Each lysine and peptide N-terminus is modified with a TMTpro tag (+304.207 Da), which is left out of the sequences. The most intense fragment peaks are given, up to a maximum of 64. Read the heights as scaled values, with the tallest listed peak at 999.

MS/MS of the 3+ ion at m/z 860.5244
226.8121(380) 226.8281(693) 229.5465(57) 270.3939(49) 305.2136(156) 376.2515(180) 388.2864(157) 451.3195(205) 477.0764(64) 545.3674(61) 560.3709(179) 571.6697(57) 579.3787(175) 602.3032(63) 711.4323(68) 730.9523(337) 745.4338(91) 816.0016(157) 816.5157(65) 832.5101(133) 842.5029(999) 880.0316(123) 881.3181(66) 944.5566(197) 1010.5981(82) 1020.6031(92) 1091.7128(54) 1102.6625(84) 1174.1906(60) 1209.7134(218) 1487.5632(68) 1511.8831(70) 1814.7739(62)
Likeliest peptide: ALAPKLEEVAQELGAK
Match confidence: 99%
PTMs: only the fixed ones
Formula: C98[13C]21H202N22[15N]6O33
Precursor error: -0.1 ppm
Order not fixed by the main ion series: L2-A3, P4-K5, L6-E8, G14-A15
Peaks accounted for: 451.3195 is y1, 579.3787 is y3, 1020.6031 is y7, 1010.5981 is y13++, 1102.6625 is y15++, 376.2515 is b1, 560.3709 is b3, 545.3674 is b5++, 730.9523 is b8++, 816.0016 is b10++, 880.0316 is b11++, 944.5566 is b12++, 305.2136 is cleaved tag

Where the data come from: The sample is from Bdellovibrio bacteriovorus HD100. Conditions of this sample: strain: HD100 and K-12 MG1655; material: cell pellet; genotype: wild type; medium: Ca/HEPES buffer. The sample was digested using trypsin. Instrument | Orbitrap Fusion Lumos.